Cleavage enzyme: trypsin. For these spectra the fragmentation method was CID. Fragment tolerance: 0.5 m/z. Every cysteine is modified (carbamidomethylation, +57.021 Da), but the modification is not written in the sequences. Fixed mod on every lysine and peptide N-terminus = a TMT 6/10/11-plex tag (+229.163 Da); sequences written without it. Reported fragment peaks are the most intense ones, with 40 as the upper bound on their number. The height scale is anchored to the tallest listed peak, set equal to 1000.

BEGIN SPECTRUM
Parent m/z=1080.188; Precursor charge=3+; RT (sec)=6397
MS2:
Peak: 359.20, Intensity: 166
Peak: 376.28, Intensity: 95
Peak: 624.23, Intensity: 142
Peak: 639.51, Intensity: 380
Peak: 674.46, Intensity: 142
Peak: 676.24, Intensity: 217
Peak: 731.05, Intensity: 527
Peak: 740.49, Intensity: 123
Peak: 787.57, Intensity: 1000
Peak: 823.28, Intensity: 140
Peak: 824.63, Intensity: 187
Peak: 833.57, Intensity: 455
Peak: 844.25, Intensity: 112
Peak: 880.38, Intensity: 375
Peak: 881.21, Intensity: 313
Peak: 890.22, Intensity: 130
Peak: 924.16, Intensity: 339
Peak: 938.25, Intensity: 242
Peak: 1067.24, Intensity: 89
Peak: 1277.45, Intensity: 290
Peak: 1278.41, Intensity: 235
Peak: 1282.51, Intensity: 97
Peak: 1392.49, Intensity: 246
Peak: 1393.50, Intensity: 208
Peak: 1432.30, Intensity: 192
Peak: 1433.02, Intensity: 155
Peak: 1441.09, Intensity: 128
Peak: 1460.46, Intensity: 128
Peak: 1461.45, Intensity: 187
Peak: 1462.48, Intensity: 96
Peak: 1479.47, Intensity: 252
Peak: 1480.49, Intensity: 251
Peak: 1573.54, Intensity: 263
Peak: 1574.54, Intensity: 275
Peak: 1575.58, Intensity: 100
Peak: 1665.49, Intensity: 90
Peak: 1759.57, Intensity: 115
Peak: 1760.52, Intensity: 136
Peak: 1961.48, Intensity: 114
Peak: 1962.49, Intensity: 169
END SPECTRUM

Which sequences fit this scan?
EPPAYGPMCDILWSDPLEDFGNEK
Match confidence: 0.99
Not ruled out: none close

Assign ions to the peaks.
b1 or y1-17 (359.20); y1 (376.28); b4 (624.23); y9^2+ (639.51); y4 (676.24); y11^2+ (740.49); b12^2+ (787.57); y5 (823.28); y12^2+ (833.57); b6 (844.25); b13^2+ (880.38); y13^2+ (890.22); b14^2+ (924.16); y6 (938.25); y7 (1067.24); y9 (1277.45); y9 isotope (1278.41); b20^2+ (1282.51); y10 (1392.49); y10 isotope (1393.50); y23^2+ (1441.09); b11 (1460.46); y11-18 (1461.45); y11 (1479.47); y11 isotope (1480.49); b12 (1573.54); b12 isotope (1574.54); y12 (1665.49); b13 (1759.57); b13 isotope (1760.52)

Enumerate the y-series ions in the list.
y1, y4, y5, y6, y7, y9, y10, y11, y12, y13 and y23.

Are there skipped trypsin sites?
None present.

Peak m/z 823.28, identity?
For m/z 823.28, the assignment is y5: the last 5 residues (FGNEK), charge 1+.